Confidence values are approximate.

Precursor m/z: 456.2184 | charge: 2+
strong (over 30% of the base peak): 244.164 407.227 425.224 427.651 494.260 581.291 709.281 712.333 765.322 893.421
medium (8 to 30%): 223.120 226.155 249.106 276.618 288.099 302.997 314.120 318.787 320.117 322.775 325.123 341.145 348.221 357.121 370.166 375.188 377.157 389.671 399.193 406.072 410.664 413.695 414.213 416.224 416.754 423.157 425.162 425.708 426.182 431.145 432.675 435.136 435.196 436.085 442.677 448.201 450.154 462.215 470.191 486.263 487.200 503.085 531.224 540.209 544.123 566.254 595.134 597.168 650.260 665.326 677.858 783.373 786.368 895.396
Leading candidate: QAMSSYPK, probability 0.99
PTMs: none
Molecular formula: C39H62N10O13S
Calculated monoisotopic mass: 910.4219 Da
Error: +0.4 ppm
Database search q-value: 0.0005
From protein: UDP-N-acetylmuramoylalanine--D-glutamate ligase (murD, B8H096)
Neutral mass: 910.422 Da
Identified fragments:
ion	m/z
y(2)-18	226.155
y(2)	244.164
b(3)-17	314.120
y(3)	407.227
b(5)-18	487.200
y(4)	494.260
y(5)	581.291
b(6)-18	650.260
y(6)	712.333
b(7)	765.322
y(7)	783.373

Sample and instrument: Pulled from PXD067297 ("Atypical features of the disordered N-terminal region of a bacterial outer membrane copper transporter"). The biological source of the sample is Caulobacter vibrioides NA1000. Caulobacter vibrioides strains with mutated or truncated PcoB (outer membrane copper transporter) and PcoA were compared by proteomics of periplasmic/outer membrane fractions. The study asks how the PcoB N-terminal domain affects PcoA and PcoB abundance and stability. Recorded for this sample: strain: NA1000; medium: PYE. Digestion: trypsin. The peptides were measured on timsTOF Pro.